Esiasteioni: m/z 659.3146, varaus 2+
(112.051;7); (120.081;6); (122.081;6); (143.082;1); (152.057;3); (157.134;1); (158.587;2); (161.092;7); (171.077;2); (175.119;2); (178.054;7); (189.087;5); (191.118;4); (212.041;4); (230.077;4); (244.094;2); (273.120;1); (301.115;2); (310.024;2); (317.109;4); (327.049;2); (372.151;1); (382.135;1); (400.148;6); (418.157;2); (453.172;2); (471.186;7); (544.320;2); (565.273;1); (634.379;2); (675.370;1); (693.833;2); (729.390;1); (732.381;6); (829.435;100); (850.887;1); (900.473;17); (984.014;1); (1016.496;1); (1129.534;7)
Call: TSGGDAPGMNAAIR [near certain, 99%]
Elemental formula: C52H88N18O20S
Calculated monoisotopic mass: 1316.6143 Da
Precursor error: +0.3 ppm
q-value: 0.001
Protein match: ATP-dependent 6-phosphofructokinase isozyme 1 (pfkA, P0A797)
Precursor neutral mass: 1316.615 Da
Ions assigned: [(143.082, "int(AA)"), (161.092, "a2+"), (171.077, "b2-H2O+"), (175.119, "y1+"), (189.087, "b2+"), (230.077, "int(GGD)"), (244.094, "int(GDA)"), (301.115, "int(GGDA)"), (317.109, "int(SGGD)"), (400.148, "b5-H2O+"), (418.157, "b5+"), (471.186, "b6-H2O+"), (544.320, "y5+"), (565.273, "y12++"), (732.381, "y7+"), (829.435, "y8+"), (900.473, "y9+"), (1129.534, "y12+")]

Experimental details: Sample origin: Escherichia coli. Sample details: strain: chi1488 (minicell-producing); material: minicells (cell poles); extract: anti-GFP pull-down of MS2-GFP-bound RNA, on-bead tryptic digest. For digestion, trypsin was used. Spectra from Q Exactive Plus. These are deconvoluted peaks, so an ion of higher charge, the precursor included, can appear at its 1+ m/z.